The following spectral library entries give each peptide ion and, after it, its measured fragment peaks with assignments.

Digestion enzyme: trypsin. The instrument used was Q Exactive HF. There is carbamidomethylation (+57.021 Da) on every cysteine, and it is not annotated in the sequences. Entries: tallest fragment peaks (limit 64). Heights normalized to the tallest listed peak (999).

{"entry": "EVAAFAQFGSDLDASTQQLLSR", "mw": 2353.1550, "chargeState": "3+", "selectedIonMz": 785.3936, "mz_values": [120.08, 911.49, 932.52, 129.10, 201.12, 1183.53, 1257.58, 912.48, 1118.57, 1133.51, 230.08, 375.23, 136.08, 185.06, 1003.55, 744.43, 262.15, 616.38, 845.48, 385.10, 229.12, 581.31, 212.07, 300.15, 434.24, 1040.52, 1133.02, 353.18, 175.12, 282.14, 1059.48, 1059.96, 221.13, 779.37, 994.96, 703.34, 470.19, 1185.08, 249.12, 195.04, 776.86, 277.12, 1176.01, 261.16, 488.32, 456.25, 233.16, 1082.54, 187.11, 215.14, 130.09, 810.35, 143.05, 199.18, 838.70, 120.09, 143.12, 231.11, 183.11, 699.33], "intensity_values": [999, 459, 360, 350, 304, 299, 292, 271, 255, 249, 242, 239, 235, 230, 229, 214, 213, 201, 191, 189, 188, 168, 165, 159, 154, 150, 150, 149, 142, 140, 139, 138, 135, 134, 133, 126, 126, 125, 123, 121, 119, 117, 116, 115, 114, 113, 113, 113, 112, 107, 106, 104, 103, 99, 95, 87, 86, 84, 83, 83], "assignment": ["imm(F)", "", "y(8)", "", "a(2)", "", "", "", "y(10)", "", "", "y(3)", "", "", "y(9)", "y(6)", "y(2)", "y(5)", "y(7)", "", "b(2)", "", "", "b(3)", "", "", "", "b(4)-H2O", "y(1)", "b(3)-H2O", "", "", "", "", "", "", "", "", "", "", "", "", "", "", "y(4)", "", "", "", "", "", "", "", "", "", "", "", "", "", "", "b(7)-H2O"]}
Confidence: near certain, 99%